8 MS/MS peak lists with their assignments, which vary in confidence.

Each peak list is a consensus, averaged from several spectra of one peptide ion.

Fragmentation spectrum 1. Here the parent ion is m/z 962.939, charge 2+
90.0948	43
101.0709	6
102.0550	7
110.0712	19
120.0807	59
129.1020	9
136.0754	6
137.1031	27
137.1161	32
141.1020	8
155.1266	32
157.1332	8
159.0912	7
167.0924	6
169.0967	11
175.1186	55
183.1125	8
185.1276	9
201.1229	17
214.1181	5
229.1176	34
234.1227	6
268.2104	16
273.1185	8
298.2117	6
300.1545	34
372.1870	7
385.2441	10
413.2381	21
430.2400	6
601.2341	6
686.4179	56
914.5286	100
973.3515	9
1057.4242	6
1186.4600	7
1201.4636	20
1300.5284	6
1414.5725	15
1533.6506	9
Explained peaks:
| m/z | ion |
|---|---|
| 102.0550 | Imm-E |
| 120.0807 | Imm-F |
| 129.1020 | y1-H2O+ |
| 201.1229 | a2+ |
| 229.1176 | b2+ |
| 1057.4242 | b8-H2O+ |
Leading candidate: LDE[+57.0215]GC[+57.0215]TER[+57.0215]DDVNFLK - speculative, 15% / LDEGC[+57.0215]TER[+57.0215]DD[+57.0215]VNFLK - speculative, 15% / LDEGC[+57.0215]TER[+57.0215]D[+57.0215]DVNFLK - speculative, 15% / LDEGC[+57.0215]TE[+57.0215]R[+57.0215]DDVNFLK - speculative, 15%
The doubt is over which residue is modified.

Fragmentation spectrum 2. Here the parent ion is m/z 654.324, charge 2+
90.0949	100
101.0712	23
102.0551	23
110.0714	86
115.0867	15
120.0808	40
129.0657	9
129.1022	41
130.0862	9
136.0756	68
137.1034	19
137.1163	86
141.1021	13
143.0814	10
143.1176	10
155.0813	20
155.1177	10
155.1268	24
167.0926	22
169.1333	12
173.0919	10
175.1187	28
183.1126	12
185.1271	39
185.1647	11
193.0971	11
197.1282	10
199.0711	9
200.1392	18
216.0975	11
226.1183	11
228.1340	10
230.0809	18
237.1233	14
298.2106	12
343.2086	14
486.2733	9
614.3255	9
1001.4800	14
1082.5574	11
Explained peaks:
| m/z | ion |
|---|---|
| 102.0551 | Imm-E |
| 110.0714 | Imm-H |
| 185.1271 | y1+ |
| 216.0975 | a2+ |
| 486.2733 | y4+ |
Leading candidate: NEPSGSLHGLMR[+10.0083] - tentative, 60%

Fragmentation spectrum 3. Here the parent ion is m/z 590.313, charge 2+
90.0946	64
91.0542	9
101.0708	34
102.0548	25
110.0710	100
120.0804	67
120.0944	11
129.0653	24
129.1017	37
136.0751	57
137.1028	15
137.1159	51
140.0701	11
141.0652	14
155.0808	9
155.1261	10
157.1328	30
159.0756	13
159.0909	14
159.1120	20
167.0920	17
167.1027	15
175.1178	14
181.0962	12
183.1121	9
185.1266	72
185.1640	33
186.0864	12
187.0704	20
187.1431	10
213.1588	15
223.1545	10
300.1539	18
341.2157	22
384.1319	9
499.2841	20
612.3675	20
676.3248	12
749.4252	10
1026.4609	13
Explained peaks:
| m/z | ion |
|---|---|
| 110.0710 | Imm-H |
| 157.1328 | a2+ |
| 185.1266 | b2+ |
| 300.1539 | b3+ |
| 384.1319 | internal DMH |
| 499.2841 | y4+ |
| 612.3675 | y5+ |
| 749.4252 | y6+ |
Leading candidate: AIDMHISNLR[+10.0083] - firm, 99%

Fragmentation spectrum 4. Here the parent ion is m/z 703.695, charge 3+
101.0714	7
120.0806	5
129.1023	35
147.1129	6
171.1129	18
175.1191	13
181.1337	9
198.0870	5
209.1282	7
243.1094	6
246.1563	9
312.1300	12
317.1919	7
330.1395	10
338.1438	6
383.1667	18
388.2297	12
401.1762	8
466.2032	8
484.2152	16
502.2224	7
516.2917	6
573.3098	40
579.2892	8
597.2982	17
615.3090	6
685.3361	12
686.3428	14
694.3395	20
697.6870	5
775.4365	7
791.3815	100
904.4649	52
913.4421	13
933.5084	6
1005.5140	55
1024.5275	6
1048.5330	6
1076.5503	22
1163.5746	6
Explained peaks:
| m/z | ion |
|---|---|
| 101.0714 | Imm-Q |
| 120.0806 | Imm-F |
| 129.1023 | y1-H2O+ |
| 147.1129 | y1+ |
| 697.6870 | precursor-H2O+++ |
| 1024.5275 | y9+ |
Leading candidate: LKDLETQS[+42.0106]QDGTFDKLTK - tentative, 60%

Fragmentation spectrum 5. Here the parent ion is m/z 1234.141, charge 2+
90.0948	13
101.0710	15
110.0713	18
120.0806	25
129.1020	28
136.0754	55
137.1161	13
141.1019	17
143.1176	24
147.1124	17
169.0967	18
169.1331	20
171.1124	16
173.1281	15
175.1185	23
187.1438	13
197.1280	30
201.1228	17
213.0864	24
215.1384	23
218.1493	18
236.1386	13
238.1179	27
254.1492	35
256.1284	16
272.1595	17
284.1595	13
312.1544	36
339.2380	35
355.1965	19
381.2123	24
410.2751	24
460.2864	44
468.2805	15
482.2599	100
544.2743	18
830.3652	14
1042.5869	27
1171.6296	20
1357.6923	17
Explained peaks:
| m/z | ion |
|---|---|
| 143.1176 | a2+ |
| 171.1124 | b2+ |
| 175.1185 | y1+ |
| 460.2864 | y4+ |
| 1042.5869 | y10+ |
| 1171.6296 | y11+ |
| 1357.6923 | y13+ |
Leading candidate: GLM[+57.0215]LDPDVVIADEPVSALDVSVR - tentative, 50% / GLMLDPD[+57.0215]VVIADEPVSALDVSVR - speculative, 20% / GLMLD[+57.0215]PDVVIADEPVSALDVSVR - speculative, 20%
The doubt is over which residue is modified.

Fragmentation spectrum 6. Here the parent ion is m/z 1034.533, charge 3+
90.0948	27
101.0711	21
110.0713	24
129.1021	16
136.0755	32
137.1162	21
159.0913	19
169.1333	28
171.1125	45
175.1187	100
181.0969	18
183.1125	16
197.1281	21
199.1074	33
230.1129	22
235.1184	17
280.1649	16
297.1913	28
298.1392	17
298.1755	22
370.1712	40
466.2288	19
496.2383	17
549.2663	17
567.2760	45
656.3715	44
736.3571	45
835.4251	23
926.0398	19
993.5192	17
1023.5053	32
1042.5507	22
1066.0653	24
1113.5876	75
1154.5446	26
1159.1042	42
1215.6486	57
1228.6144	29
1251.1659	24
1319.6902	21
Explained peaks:
| m/z | ion |
|---|---|
| 110.0713 | Imm-H |
| 159.0913 | Imm-W |
| 169.1333 | internal PV-CO |
| 171.1125 | a2+ |
| 175.1187 | y1+ |
| 181.0969 | b2-H2O+ |
| 197.1281 | internal PV |
| 199.1074 | b2+ |
| 235.1184 | internal PH |
| 280.1649 | b3-H2O+ |
| 298.1755 | b3+ |
| 370.1712 | y3-NH3+ |
| 656.3715 | y6+ |
| 1042.5507 | y10+ |
| 1066.0653 | y20++ |
| 1113.5876 | y11+ |
| 1215.6486 | y22++ |
| 1228.6144 | y12+ |
| 1251.1659 | y23++ |
Leading candidate: TPVM[+57.0215]DALWANRPHTLIDASGLEVGLPDR - fair, 70% / TPVMD[+57.0215]ALWANRPHTLIDASGLEVGLPDR - speculative, 20%
The doubt is over which residue is modified.

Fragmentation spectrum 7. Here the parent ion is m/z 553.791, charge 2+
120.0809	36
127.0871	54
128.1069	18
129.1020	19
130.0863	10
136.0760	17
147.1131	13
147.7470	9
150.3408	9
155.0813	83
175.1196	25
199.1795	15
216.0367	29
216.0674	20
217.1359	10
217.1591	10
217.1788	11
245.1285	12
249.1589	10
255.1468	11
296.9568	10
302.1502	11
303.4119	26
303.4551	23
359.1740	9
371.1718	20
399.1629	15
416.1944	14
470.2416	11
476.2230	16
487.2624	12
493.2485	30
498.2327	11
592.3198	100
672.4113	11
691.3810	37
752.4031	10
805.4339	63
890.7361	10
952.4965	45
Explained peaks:
| m/z | ion |
|---|---|
| 120.0809 | Imm-F |
| 127.0871 | a2+ |
| 155.0813 | b2+ |
| 175.1196 | y1+ |
| 217.1359 | internal PF-CO |
| 245.1285 | internal PF |
| 302.1502 | b3+ |
| 359.1740 | internal PFN |
| 399.1629 | b4-NH3+ |
| 416.1944 | b4+ |
| 476.2230 | y3-NH3+ |
| 493.2485 | y3+ |
| 498.2327 | b5-NH3+ |
| 592.3198 | y4+ |
| 691.3810 | y5+ |
| 805.4339 | y6+ |
| 952.4965 | y7+ |
Leading candidate: GPFNVVW[+3.9949]QR - firm, 99%

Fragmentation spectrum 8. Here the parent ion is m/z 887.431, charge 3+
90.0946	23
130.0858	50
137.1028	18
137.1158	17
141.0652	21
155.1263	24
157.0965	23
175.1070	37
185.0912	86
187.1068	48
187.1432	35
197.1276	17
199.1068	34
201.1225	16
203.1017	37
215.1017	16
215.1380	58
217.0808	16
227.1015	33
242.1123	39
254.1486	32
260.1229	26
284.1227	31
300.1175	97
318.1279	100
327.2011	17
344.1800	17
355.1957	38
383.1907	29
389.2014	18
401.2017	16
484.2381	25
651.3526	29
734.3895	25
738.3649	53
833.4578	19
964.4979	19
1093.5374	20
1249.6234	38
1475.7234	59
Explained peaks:
| m/z | ion |
|---|---|
| 130.0858 | y1-NH3+ |
| 175.1070 | a2+ |
| 185.0912 | b2-H2O+ |
| 203.1017 | b2+ |
| 242.1123 | internal TGT-H2O |
| 260.1229 | internal TGT |
| 284.1227 | internal PEG |
| 300.1175 | b3-H2O+ |
| 318.1279 | b3+ |
| 344.1800 | internal TIE |
| 383.1907 | internal PEGV |
| 401.2017 | internal GTIE |
Leading candidate: TTDVTGTIELPEGVEM[+57.0215]VM[+57.0215]PGDNIK - speculative, 35%

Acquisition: Sample source (organism): Escherichia coli. MS/MS fragmentation: HCD.